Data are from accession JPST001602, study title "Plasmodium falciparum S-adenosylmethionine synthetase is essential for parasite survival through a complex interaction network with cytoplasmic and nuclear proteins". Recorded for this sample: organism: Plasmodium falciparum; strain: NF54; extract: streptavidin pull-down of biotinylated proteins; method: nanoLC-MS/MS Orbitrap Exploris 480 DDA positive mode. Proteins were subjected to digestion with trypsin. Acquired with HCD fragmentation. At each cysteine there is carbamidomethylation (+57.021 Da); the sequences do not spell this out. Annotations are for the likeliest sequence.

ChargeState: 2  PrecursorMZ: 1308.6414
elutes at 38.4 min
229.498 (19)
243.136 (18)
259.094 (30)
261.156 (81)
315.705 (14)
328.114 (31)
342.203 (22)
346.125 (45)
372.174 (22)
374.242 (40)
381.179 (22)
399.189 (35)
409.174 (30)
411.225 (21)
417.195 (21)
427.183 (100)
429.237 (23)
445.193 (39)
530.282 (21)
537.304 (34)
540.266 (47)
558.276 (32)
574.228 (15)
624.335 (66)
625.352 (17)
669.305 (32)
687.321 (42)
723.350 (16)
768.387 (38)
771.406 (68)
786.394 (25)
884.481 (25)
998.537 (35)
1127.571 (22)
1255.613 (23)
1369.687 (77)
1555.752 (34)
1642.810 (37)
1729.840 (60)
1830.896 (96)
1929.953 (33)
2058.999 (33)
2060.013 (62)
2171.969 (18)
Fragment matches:
  427.18 b4-H2O
  1830.90 y16
  261.16 y2
  1369.69 y11
  771.41 y6
  624.34 y5
  2060.01 y18 isotope
  1729.84 y15
  540.27 b5-H2O
  346.13 b3
  687.32 b6
  374.24 y3
  445.19 b4
  768.39 b7-H2O
  1642.81 y14
  998.54 y8
  537.30 y4
  1929.95 y17
  2059.00 y18
  558.28 b5
  669.31 b6-H2O
  328.11 b3-H2O
  259.09 b2
  786.39 b7
  884.48 y7
  429.24 int(ESVI)
  1255.61 y10
  1127.57 y9
  342.20 int(VIE)
  530.28 a5
  417.20 a4
  243.14 int(IE)
Top candidate: EESVIEVTSSSVNQENIFSYINK
Chance of being right: 0.99
PTMs: none
Explained intensity: 84%
Observed mass: 2615.268 Da
Stretches of unproven order: S10-V12, N22-K23